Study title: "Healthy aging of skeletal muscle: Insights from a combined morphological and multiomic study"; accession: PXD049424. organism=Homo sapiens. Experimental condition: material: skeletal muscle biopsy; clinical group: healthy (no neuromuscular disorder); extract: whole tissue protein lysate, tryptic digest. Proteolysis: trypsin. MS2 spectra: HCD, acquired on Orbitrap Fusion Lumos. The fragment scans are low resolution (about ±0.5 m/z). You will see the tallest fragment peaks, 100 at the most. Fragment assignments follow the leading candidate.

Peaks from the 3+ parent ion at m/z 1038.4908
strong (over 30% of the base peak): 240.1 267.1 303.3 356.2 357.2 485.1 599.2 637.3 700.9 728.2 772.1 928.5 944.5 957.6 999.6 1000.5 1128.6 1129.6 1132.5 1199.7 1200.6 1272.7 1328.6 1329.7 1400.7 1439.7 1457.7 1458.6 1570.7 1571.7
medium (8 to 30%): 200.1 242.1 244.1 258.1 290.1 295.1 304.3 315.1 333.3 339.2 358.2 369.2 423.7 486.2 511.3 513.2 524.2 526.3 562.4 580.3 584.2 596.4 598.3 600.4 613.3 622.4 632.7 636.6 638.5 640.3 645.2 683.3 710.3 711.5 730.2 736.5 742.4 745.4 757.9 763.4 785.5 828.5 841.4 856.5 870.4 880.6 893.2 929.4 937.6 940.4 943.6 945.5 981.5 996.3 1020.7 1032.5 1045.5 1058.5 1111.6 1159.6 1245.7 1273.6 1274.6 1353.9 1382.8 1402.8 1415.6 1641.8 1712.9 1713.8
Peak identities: y3 (333.3) | y5 (599.2) | y6 (728.2) | y7 (841.4) | y8 (928.5) | y9 (999.6) | y10 (1128.6) | y11 (1199.7) | y12 (1328.6) | y13 (1457.7) | y14 (1570.7) | y15 (1641.8) | y16 (1712.9) | b3 (356.2) | b5 (613.3) | b6 (742.4) | b7 (870.4) | b9 (1159.6) | b9++ (580.3) | b10 (1272.7) | b10++ (637.3) | b11 (1400.7) | b11++ (700.9) | b12++ (736.5) | b13++ (772.1) | b14++ (828.5) | b15++ (893.2) | b16++ (957.6) | y6-H2O (710.3) | y9-H2O (981.5) | b2-NH3 (240.1) | b3-NH3 (339.2) | precursor-H2O+++ (1032.5) | y5 isotope (600.4) | y8 isotope (929.4) | y9 isotope (1000.5) | y10 isotope (1129.6) | y11 isotope (1200.6) | b10 isotope (1273.6) | y12 isotope (1329.7) | y13 isotope (1458.6) | y14 isotope (1571.7) | y16 isotope (1713.8)
Peptide candidates:
1. KQVEQEKC(+57.02)ELQAALEEAEASLEHEEGK picked at isotope +1	80%
Observed mass: 3112.451 Da (M+1 peak)